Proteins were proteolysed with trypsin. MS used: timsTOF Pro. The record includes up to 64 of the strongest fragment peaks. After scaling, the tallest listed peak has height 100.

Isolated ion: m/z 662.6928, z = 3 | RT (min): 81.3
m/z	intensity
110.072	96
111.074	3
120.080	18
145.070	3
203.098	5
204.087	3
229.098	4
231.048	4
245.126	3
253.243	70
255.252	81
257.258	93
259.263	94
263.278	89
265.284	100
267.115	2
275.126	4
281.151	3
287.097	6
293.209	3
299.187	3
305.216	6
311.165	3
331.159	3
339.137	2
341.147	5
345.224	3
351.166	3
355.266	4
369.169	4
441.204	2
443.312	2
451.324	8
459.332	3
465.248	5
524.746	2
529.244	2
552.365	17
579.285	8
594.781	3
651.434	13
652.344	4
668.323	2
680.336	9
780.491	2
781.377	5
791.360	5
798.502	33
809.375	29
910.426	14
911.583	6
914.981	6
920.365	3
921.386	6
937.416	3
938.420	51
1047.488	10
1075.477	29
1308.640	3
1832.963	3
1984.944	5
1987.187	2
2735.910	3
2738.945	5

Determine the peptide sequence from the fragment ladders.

With m/z 662.6928 and charge 3+, the precursor has a neutral mass of 1985.057 Da.

y series, reading in from the C-terminus, initial value water plus a proton (19.018):
y1 451.324: +432.306 = K(+304.21)
y2 552.365: +101.041 = T
y3 651.434: +99.069 = V
y4 798.502: +147.068 = F
y5 911.583: +113.081 = L/I
Mass difference, last y ion to MH+: 1074.48 = a gap of unknown composition

b series, N-terminal residue first, counted from a proton (1.007):
b1 465.248: +464.241 = C(+57.02) with the terminal +304.21
b2 579.285: +114.037 = N
b3 680.336: +101.051 = T
b4 809.375: +129.039 = E
b5 938.420: +129.045 = E
b6 1075.477: +137.057 = H

The matched peptide reads (tmtpro)-C(cam)NTEEHIFVTK(tmtpro) and has a calculated mass of 1985.054 Da. Telling L from I takes more than these masses.

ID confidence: high
Interpreted peaks: 110.072 Imm-H; 111.074 Imm-H isotope; 120.080 Imm-F; 305.216 intact tag; 451.324 y1; 465.248 b1; 529.244 b6-H2O 2+; 552.365 y2; 579.285 b2; 594.781 b7 2+; 651.434 y3; 652.344 a3; 668.323 b8 2+; 680.336 b3; 780.491 y4-H2O; 781.377 a4; 791.360 b4-H2O; 798.502 y4; 809.375 b4; 910.426 a5; 911.583 y5; 921.386 b5-NH3; 938.420 b5; 1047.488 a6; 1075.477 b6